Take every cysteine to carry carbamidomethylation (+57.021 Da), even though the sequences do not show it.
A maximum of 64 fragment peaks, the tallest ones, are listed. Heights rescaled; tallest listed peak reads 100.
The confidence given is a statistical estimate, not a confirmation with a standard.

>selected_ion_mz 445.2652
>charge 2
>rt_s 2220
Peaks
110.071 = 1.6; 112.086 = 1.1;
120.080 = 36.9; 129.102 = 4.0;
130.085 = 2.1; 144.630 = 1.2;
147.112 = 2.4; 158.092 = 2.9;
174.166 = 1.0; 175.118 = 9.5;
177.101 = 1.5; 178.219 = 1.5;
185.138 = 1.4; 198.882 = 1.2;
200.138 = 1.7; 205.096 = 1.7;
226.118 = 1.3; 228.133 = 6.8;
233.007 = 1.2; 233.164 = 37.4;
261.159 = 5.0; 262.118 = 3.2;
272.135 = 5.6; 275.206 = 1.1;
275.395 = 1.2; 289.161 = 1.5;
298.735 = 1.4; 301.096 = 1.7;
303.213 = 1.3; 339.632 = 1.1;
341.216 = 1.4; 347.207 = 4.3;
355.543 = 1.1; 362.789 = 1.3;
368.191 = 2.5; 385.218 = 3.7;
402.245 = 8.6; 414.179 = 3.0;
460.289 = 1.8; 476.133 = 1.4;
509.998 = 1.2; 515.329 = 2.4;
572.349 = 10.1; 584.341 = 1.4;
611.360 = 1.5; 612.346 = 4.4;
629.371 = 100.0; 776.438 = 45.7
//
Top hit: IFGGILNR
Conf.: confident
Other candidates: none found
Mods: none
Formula: C41H68N12O10
Calculated monoisotopic mass: 888.5181 Da
Error: -2.6 ppm
Explained intensity: 86%
Bonds covered: 7 of 7
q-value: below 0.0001
Protein: Bifunctional purine biosynthesis protein PurH (purH, A5FJX9)
Location: 75-82
Precursor neutral mass: 888.516 Da
Interpreted peaks: y6 629.371; y7 776.438; a2 233.164; immonium F 120.080; y5 572.349; y1 175.118; y3 402.245; int LN 228.133; y2-NH3 272.135; b2 261.159; y6-NH3 612.346; y3-NH3 385.218; int FGG 262.118; y1-NH3 158.092; y4 515.329; int FG 205.096; int LN-CO 200.138; y2 289.161; int FG-CO 177.101; int ILN 341.216; immonium R-NH3 112.086

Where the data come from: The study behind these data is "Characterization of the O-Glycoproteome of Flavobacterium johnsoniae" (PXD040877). Sample origin: Flavobacterium johnsoniae UW101. The digesting enzyme was trypsin. Instrument used: Orbitrap Fusion Lumos.